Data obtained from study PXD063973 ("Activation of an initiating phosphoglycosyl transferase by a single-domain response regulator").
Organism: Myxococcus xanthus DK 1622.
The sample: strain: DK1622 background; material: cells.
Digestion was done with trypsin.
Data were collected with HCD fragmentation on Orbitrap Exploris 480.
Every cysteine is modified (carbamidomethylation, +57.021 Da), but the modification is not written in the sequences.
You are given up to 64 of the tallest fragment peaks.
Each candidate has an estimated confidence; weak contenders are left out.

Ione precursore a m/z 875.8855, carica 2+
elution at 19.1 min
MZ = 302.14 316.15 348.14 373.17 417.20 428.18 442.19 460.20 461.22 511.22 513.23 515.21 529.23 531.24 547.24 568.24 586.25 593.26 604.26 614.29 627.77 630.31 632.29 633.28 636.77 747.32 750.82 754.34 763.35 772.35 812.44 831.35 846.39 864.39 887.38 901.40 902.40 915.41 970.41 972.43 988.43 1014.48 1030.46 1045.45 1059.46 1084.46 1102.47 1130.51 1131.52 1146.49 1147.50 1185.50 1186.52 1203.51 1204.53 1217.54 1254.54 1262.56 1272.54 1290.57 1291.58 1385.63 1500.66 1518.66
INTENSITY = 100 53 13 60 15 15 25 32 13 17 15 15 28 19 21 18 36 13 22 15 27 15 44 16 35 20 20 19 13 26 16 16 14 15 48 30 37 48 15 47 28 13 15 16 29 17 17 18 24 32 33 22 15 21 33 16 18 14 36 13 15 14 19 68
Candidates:
  TEAASSGPADTGGTSLDVD	0.99
Mods: none
Intensity explained: 59%
Backbone bonds with an ion: 14 of 18
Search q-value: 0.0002
Protein: Biotin carboxyl carrier protein of acetyl-CoA carboxylase (accB, Q1D0B8)
Protein positions: 16-34
Taxon: Myxococcus xanthus
Neutral mass: 1749.756 Da
Specificity: one end was not made by the enzyme
Order not shown by the fragments: T1-A3, P8-A9, V18-D19
Marked peaks:
  348.14 y3
  461.22 y4
  763.35 y8
  864.39 y9
  1147.50 y12
  1204.53 y13
  1291.58 y14
  302.14 b3
  373.17 b4
  460.20 b5
  547.24 b6
  604.26 b7
  772.35 b9
  887.38 b10
  988.43 b11
  1045.45 b12
  1102.47 b13
  1203.51 b14
  1290.57 b15
  1518.66 b17
  846.39 y9-H2O
  1186.52 y13-H2O
  442.19 b5-H2O
  529.23 b6-H2O
  586.25 b7-H2O
  754.34 b9-H2O
  970.41 b11-H2O
  1084.46 b13-H2O
  1185.50 b14-H2O
  1272.54 b15-H2O
  1385.63 b16-H2O
  1500.66 b17-H2O
  1262.56 a15
  316.15 internal-SLD
  417.20 internal-TSLD